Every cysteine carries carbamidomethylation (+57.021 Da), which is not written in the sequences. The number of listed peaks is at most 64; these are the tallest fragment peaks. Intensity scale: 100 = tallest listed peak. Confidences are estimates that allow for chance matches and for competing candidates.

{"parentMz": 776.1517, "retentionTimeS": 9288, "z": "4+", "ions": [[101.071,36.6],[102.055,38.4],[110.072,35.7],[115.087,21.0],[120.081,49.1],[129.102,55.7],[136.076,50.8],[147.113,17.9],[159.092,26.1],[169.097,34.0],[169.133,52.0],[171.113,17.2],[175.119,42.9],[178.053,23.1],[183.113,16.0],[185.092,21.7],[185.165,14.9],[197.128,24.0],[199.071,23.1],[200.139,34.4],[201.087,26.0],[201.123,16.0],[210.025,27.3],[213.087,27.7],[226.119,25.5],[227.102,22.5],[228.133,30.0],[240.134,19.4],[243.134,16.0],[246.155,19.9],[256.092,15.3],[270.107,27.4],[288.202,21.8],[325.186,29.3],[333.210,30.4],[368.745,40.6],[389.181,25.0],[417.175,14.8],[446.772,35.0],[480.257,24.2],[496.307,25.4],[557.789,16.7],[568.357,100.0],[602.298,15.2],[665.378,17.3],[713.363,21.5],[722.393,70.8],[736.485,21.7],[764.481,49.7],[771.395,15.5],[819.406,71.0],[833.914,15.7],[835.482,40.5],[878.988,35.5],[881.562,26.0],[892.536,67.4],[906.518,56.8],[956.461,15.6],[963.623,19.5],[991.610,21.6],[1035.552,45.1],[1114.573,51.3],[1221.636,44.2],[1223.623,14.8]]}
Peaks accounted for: y1 (175.119), y4 (480.257), y6 (665.378), y7 (722.393), y8 (835.482), y9 (906.518), y10 (1035.552), y11 (1221.636), y13²⁺ (713.363), y15²⁺ (819.406), b5 (568.357), b6²⁺ (333.210), b7 (764.481), b8 (892.536), b8²⁺ (446.772), b9 (991.610), b9²⁺ (496.307), a2 (185.165), a7 (736.485), int(PV-CO) (169.133), int(VA) (171.113), int(PD-CO) (185.092), int(PV) (197.128), int(KA) (200.139), int(AE) (201.087), int(PD) (213.087), int(QP) (226.119), int(EP) (227.102), int(VQ) (228.133), int(PDG) (270.107), int(QPV) (325.186), int(PDGF) (417.175), immonium Q (101.071), immonium E (102.055), immonium F (120.081), immonium Y (136.076), immonium W (159.092)
Top hit: VLRAQPVQVAEGSEPDGFWEALGGKAAYR
How sure: 0.99
Elemental formula: C139H213N39O42; Calculated mass: 3100.5730 Da; Error: +1.5 ppm; Share of listed intensity explained: 67%; Backbone bonds with an ion: 15 of 28; From protein: Gelsolin (GSN, P06396); Residues the ladder does not order: V1-Q5, A10-E14, P15-D16, G17-F18, G24-K25, A26-Y28

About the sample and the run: Source species: Homo sapiens. Experimental condition: material: peripheral blood mononuclear cells; treatment: inflammatory stimulation plus dexamethasone; extract: cytoplasmic proteins. The proteins had been digested by trypsin. Ions fragmented via HCD.